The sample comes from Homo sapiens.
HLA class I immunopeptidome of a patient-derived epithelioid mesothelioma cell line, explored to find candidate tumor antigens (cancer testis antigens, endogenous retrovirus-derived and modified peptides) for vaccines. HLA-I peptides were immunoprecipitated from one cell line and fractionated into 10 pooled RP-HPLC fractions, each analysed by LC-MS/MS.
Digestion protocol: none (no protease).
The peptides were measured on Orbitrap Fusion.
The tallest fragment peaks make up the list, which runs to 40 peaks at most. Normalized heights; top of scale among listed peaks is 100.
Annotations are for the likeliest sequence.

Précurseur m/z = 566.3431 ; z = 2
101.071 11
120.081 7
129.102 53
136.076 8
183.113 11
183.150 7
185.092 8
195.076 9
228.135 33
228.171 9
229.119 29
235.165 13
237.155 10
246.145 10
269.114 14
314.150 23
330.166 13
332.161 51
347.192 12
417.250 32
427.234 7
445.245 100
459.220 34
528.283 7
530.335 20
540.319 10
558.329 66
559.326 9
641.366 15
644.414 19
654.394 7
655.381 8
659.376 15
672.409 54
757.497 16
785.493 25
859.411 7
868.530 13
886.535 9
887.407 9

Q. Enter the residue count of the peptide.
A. Peptide length = 10 residues.

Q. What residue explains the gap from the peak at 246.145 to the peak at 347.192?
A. With a residue mass of 101.048, threonine (T) matches the gap of 101.047.

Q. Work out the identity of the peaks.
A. 246.15 (y2) | 347.19 (y3) | 228.17 (b2) | 559.33 (b5) | 672.41 (b6) | 785.49 (b7) | 886.54 (b8) | 228.14 (y2-H2O) | 229.12 (y2-NH3) | 330.17 (y3-NH3) | 654.39 (b6-H2O) | 655.38 (b6-NH3) | 868.53 (b8-H2O) | 644.41 (a6) | 757.50 (a7) | 314.15 (internal PSF-H2O) | 332.16 (internal PSF) | 445.25 (internal PSFL) | 558.33 (internal PSFLI) | 659.38 (internal PSFLIT) | 101.07 (Q immonium) | 120.08 (F immonium)

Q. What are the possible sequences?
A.
  KVPSFLITQV	0.99

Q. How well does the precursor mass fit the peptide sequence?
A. Calculated m/z: 566.3422; error: +1.5 ppm.

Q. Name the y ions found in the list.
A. y2 and y3.

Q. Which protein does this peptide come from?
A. Rho GTPase-activating protein 28 (ARHGAP28, Q9P2N2), residues 578 to 587.